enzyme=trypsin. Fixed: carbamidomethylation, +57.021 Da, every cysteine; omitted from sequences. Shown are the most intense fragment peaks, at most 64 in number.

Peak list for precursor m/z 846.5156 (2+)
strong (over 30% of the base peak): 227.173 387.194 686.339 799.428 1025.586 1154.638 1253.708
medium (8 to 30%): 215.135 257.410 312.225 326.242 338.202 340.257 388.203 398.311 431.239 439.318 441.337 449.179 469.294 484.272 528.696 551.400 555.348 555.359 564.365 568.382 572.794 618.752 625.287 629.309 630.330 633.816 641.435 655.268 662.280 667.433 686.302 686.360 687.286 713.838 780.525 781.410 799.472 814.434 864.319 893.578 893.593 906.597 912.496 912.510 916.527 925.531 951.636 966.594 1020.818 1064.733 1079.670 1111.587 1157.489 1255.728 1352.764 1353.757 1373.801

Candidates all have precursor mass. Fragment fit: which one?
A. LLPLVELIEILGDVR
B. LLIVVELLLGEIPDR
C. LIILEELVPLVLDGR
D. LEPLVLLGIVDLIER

It's B: LLIVVELLLGEIPDR. Matched b and y ion counts: 2 for A, 13 for B, 3 for C and 0 for D.

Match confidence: 99%
Marked peaks:
y3 387.194
y5 629.309
y6 686.339
y7 799.428
y8 912.510
y9 1025.586
y10 1154.638
y11 1253.708
y12 1352.764
b2 227.173
b3 340.257
b4 439.318
b6 667.433
b7 780.525
b8 893.593
y7-H2O 781.410
internal IVV 312.225
internal LIV 326.242